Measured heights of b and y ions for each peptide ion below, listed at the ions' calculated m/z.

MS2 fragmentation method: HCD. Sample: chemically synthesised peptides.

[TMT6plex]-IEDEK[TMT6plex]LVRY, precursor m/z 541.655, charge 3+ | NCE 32
182.081 70 y1
338.182 30 y2
343.254 80 b1
454.300 180 y5++
472.297 150 b2
518.821 999 y6++
537.316 659 b5++
550.335 50 y4
576.335 170 y7++
587.324 759 b3
593.858 599 b6++
640.856 230 y8++
643.392 589 b7++
716.366 100 b4

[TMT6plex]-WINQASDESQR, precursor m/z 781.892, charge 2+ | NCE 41
175.119 669 y1
303.178 100 y2
390.210 450 y3
416.250 999 b1
519.252 879 y4
529.334 350 b2
634.279 80 y5
643.377 360 b3
721.311 90 y6
771.435 290 b4
792.348 130 y7
842.472 120 b5
920.407 70 y8
929.504 60 b6
1034.450 210 y9
1044.531 180 b7
1147.534 230 y10
1173.574 50 b8
1260.606 20 b9

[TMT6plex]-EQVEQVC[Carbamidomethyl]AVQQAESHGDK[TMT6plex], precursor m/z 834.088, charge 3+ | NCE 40
343.195 290 y4++
359.213 160 b1
376.276 669 y1
386.711 80 y5++
451.232 20 y6++
486.751 70 y7++
487.271 390 b2
491.303 180 y2
548.324 859 y3
550.780 30 y8++
586.340 549 b3
664.344 20 y10++
685.383 340 y4
715.382 709 b4
772.415 340 y5
843.441 999 b5
901.458 200 y6
942.509 529 b6
972.495 250 y7
1100.553 80 y8
1102.540 290 b7
1173.577 300 b8
1228.612 80 y9
1272.646 140 b9
1327.680 30 y10
1398.718 30 y11
1400.704 40 b10

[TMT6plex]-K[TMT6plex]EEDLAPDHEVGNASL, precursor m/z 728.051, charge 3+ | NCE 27
110.071 115 imm(H)
132.102 38 y1
219.134 192 y2
290.171 38 y3
358.739 77 b2++
423.260 115 b3++
461.235 115 y5
480.774 692 b4++
537.316 192 b5++
560.304 192 y6
572.834 653 b6++
678.874 999 b8++
689.346 38 y7
747.404 461 b9++
811.925 807 b10++
826.405 38 y8
861.459 384 b11++
889.970 154 b12++
946.991 77 b13++
960.540 38 b4
982.510 77 b14++
1038.485 38 y10
1144.661 115 b6

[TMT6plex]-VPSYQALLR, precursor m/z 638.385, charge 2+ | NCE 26
175.119 110 y1
329.239 689 b1
474.269 30 y8++
513.323 10 b3
676.387 20 b4
763.446 10 y6
804.445 30 b5
850.478 20 y7
875.482 70 b6
947.531 999 y8
988.567 70 b7
1101.651 70 b8

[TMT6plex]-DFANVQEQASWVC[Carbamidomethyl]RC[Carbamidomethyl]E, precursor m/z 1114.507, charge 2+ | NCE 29
308.091 130 y2
345.197 999 b1
464.192 130 y3
492.266 390 b2
563.303 430 b3
624.223 310 y4
677.346 629 b4
723.291 160 y5
776.414 629 b5
904.473 350 b6
909.371 170 y6
960.965 330 b14++
996.403 260 y7
1033.515 350 b7
1040.980 210 b15++
1067.440 310 y8
1161.574 310 b8
1195.498 320 y9
1232.611 220 b9
1319.643 150 b10
1324.541 250 y10
1452.599 390 y11
1505.722 100 b11
1551.668 180 y12
1604.791 120 b12
1665.711 180 y13
1736.748 130 y14
1883.816 120 y15

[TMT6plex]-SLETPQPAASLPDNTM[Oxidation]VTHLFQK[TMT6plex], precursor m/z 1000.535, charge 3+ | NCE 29
317.202 57 b1
376.276 189 y1
430.286 94 b2
451.276 94 y5++
501.800 75 y6++
504.334 151 y2
551.335 38 y7++
559.329 283 b3
624.852 19 y8++
651.403 452 y3
660.377 698 b4
675.376 38 y9++
732.398 94 y10++
764.487 302 y4
838.437 358 y12++
885.488 999 b6
894.979 38 y13++
901.546 302 y5
982.541 19 b7
1002.593 320 y6
1053.578 132 b8
1058.059 94 y17++
1101.662 132 y7
1118.559 19 b19++
1124.615 189 b9
1170.615 38 y19++
1175.102 38 b20++
1211.647 189 b10
1248.636 57 b21++
1324.731 358 b11
1349.745 19 y9
1536.811 38 b13
1578.815 19 y11
1675.868 264 y12

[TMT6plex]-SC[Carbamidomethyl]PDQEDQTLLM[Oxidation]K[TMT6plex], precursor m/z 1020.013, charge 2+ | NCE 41
317.202 949 b1
376.276 799 y1
477.233 989 b2
523.311 50 y2
574.286 30 b3
636.395 30 y3
689.313 999 b4
749.479 10 y4
817.371 190 b5
946.414 160 b6
1061.441 390 b7
1189.499 140 b8
1290.547 110 b9
1403.631 60 b10
1516.715 20 b11

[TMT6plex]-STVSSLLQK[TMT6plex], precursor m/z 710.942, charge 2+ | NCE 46
317.202 789 b1
376.276 579 y1
418.250 999 b2
504.334 320 y2
517.318 549 b3
604.350 739 b4
617.418 210 y3
691.382 809 b5
730.502 50 y4
804.466 300 b6
817.534 70 y5
904.567 80 y6
917.551 100 b7
1003.635 20 y7
1045.609 20 b8

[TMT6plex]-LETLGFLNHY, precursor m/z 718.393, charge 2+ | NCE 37
182.081 30 y1
319.140 390 y2
343.254 160 b1
433.183 100 y3
472.297 220 b2
546.267 40 y4
573.345 330 b3
627.856 70 b9++
686.429 290 b4
743.450 939 b5
750.357 30 y6
890.518 999 b6
1003.603 519 b7
1117.646 629 b8

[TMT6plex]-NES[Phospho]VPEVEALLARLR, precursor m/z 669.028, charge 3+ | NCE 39
175.119 809 y1
288.203 240 y2
314.716 190 y5++
344.213 310 b1
371.258 170 y6++
406.777 869 y7++
471.298 120 y8++
473.256 330 b2
515.341 300 y4
520.832 659 y9++
628.425 390 y5
633.880 999 y11++
683.414 240 y12++
739.323 200 b4
741.509 150 y6
812.547 320 y7
941.589 260 y8
965.418 200 b6
1266.753 140 y11

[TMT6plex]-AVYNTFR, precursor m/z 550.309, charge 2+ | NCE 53
175.119 569 y1
301.207 999 b1
322.187 120 y2
400.276 929 b2
423.235 40 y3
537.278 30 y4
563.339 330 b3
677.382 160 b4
700.341 30 y5